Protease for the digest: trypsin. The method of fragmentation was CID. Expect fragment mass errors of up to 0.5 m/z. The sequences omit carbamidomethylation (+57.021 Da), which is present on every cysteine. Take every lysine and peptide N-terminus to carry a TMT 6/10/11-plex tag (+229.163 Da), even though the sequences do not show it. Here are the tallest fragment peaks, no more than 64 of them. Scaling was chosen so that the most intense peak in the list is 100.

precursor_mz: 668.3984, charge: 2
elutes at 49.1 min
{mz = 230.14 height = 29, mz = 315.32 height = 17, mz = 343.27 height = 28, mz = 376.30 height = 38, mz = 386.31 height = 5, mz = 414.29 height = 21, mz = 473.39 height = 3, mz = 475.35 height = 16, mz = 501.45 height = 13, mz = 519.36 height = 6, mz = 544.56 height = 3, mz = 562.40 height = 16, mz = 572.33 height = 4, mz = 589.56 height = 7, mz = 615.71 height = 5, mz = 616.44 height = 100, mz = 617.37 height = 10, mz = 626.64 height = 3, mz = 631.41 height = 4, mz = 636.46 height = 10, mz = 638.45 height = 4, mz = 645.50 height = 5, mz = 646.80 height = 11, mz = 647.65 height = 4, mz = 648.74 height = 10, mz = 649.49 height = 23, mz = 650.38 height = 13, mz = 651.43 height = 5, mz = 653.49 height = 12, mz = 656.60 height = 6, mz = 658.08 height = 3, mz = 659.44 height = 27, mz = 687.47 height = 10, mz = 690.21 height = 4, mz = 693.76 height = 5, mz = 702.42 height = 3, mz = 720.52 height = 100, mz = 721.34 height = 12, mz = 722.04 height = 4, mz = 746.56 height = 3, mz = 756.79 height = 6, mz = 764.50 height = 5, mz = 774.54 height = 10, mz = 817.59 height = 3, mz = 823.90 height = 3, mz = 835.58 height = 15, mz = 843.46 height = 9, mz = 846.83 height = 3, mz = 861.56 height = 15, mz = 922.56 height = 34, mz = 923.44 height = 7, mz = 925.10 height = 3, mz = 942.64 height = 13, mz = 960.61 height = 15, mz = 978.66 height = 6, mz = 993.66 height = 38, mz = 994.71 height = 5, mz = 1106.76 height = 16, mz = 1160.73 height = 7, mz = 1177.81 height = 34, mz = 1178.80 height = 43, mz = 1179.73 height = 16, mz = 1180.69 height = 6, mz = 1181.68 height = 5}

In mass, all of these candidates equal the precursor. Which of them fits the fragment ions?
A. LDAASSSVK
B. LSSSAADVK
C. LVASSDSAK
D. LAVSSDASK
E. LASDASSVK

E, that is, LASDASSVK. How many b and y ions match? 10 for A, 7 for B, 7 for C, 9 for D and 16 for E.

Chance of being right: 0.99
Annotation: 315.32: a1, 343.27: b1, 376.30: y1, 386.31: a2, 414.29: b2, 473.39: a3, 475.35: y2, 501.45: b3, 562.40: y3, 616.44: b4, 617.37: b4 iso1, 631.41: y4-H2O, 649.49: y4, 650.38: y4 iso1, 687.47: b5, 702.42: y5-H2O, 720.52: y5, 721.34: y5 iso1, 746.56: a6, 774.54: b6, 817.59: y6-H2O, 835.58: y6, 843.46: b7-H2O, 861.56: b7, 922.56: y7, 923.44: y7 iso1, 942.64: b8-H2O, 960.61: b8, 993.66: y8, 994.71: y8 iso1